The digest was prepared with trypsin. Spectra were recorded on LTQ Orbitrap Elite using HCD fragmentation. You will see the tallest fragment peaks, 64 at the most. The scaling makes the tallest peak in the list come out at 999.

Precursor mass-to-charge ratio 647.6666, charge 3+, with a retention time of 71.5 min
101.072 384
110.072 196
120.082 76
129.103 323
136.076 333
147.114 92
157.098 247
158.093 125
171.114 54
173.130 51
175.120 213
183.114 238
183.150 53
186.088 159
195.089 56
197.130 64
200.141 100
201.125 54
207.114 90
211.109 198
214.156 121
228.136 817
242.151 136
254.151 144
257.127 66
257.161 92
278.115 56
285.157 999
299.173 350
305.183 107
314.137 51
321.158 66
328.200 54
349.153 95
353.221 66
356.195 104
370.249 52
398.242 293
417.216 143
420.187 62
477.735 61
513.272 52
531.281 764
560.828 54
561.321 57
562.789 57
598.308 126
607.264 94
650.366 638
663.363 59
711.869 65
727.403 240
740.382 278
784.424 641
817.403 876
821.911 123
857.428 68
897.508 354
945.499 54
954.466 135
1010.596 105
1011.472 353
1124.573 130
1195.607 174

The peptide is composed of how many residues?
20 residues.

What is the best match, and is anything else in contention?
LNAYGGAVALGHPLGC[Carbamidomethyl]SGAR (99%)

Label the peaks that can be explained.
110.072 H immonium | 136.076 Y immonium | 158.093 y1-NH3 | 175.120 y1 | 186.088 internal GGA | 200.141 a2 | 211.109 b2-NH3 | 228.136 b2 | 242.151 internal AVA | 278.115 internal YGG | 299.173 b3 | 349.153 internal NAY | 477.735 y9^2 | 598.308 y12^2 | 607.264 y6 | 711.869 y15^2 | 740.382 y16^2 | 817.403 y8 | 821.911 y17^2 | 857.428 y18^2 | 954.466 y9 | 1195.607 y12
Likely also present: GVQILGPVPESAK (2+), giving 147.114 y1 | 157.098 b2 | 285.157 b3 | 305.183 y3 | 398.242 b4 | 531.281 y5 | 727.403 y7 | 784.424 y8 | 897.508 y9 | 1010.596 y10